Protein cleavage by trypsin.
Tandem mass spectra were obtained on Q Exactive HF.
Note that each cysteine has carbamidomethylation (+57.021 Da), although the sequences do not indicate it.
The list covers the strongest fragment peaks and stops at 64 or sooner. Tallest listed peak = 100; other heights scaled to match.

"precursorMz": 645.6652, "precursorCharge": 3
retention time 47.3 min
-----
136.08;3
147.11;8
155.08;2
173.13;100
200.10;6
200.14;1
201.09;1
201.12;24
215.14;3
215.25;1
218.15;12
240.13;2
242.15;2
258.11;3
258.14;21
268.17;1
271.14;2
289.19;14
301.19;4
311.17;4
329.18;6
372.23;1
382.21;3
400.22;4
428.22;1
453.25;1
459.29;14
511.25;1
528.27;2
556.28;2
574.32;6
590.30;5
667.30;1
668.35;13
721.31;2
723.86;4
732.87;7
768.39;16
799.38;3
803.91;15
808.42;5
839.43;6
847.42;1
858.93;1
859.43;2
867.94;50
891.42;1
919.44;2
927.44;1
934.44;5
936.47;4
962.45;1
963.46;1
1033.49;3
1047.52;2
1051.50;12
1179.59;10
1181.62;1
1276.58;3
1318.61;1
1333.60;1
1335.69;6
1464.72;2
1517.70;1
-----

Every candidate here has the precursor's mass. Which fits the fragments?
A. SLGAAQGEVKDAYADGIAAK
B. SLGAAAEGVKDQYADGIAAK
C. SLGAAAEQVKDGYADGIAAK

Which one? B, SLGAAAEGVKDQYADGIAAK.

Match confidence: secure, 99%
Identified fragments: Y immonium = 136.08, y1 = 147.11, a2 = 173.13, int. GAA = 200.10, y2-H2O = 200.14, b2 = 201.12, y2 = 218.15, b3-H2O = 240.13, int. LGA = 242.15, int. AEG = 258.11, b3 = 258.14, int. GAAA = 271.14, y3 = 289.19, a4 = 301.19, b4-H2O = 311.17, b4 = 329.18, b5-H2O = 382.21, b5 = 400.22, b6-H2O = 453.25, y5 = 459.29, y6 = 574.32, y11²⁺ = 590.30, y13²⁺ = 668.35, y14-H2O²⁺ = 723.86, y14²⁺ = 732.87, y15²⁺ = 768.39, y16²⁺ = 803.91, y8 = 808.42, y17²⁺ = 839.43, y18-H2O²⁺ = 858.93, b18²⁺ = 859.43, y18²⁺ = 867.94, y9 = 936.47, y10-H2O = 1033.49, y10 = 1051.50, y11 = 1179.59, y13 = 1335.69, y14 = 1464.72